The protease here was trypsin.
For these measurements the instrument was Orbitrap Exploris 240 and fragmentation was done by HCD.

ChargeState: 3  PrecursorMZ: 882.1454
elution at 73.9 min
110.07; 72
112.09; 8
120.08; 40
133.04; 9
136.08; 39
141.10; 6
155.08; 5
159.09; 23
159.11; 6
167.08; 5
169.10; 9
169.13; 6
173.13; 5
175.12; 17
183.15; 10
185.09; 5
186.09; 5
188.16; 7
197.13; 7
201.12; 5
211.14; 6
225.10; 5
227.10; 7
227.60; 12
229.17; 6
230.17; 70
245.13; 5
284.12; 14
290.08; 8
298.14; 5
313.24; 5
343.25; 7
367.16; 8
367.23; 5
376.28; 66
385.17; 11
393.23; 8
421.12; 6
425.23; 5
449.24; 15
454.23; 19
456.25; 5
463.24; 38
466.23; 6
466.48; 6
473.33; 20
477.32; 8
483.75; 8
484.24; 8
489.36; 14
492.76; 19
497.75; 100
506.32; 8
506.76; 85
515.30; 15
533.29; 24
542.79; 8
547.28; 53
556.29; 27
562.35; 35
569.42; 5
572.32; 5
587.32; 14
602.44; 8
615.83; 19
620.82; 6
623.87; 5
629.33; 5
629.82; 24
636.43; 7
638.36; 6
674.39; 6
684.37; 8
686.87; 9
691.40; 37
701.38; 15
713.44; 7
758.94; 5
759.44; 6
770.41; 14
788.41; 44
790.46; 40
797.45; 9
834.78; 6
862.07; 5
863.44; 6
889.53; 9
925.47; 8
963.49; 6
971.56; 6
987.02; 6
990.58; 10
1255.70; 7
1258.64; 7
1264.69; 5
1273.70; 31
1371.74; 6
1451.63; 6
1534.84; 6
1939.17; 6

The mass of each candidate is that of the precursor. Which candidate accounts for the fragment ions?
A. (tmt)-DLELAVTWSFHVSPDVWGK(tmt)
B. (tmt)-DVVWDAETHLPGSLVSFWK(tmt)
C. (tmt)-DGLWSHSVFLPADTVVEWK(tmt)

C - (tmt)-DGLWSHSVFLPADTVVEWK(tmt). b and y ions with a match: 3 for A, 2 for B and 18 for C.

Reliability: firm, 99%
Assigned peaks: 110.07: Imm-H, 120.08: Imm-F, 141.10: PA-28 internal, 159.09: Imm-W, 169.10: PA internal, 173.13: TV-28 internal, 183.15: LP-28 internal, 201.12: TV internal, 211.14: LP internal, 225.10: SH internal, 230.17: whole tag, 284.12: PAD internal, 376.28: y1, 385.17: PADT internal, 454.23: b6-18(2+), 463.24: b6(2+), 484.24: PADTV internal, 497.75: b7-18(2+), 506.76: b7(2+), 515.30: b3, 547.28: b8-18(2+), 556.29: b8(2+), 562.35: y2, 620.82: b9-18(2+), 629.82: b9(2+), 691.40: y3, 701.38: b4, 770.41: b12(2+), 788.41: b5, 790.46: y4, 889.53: y5, 925.47: b6, 990.58: y6, 1258.64: b9, 1273.70: y9, 1371.74: b10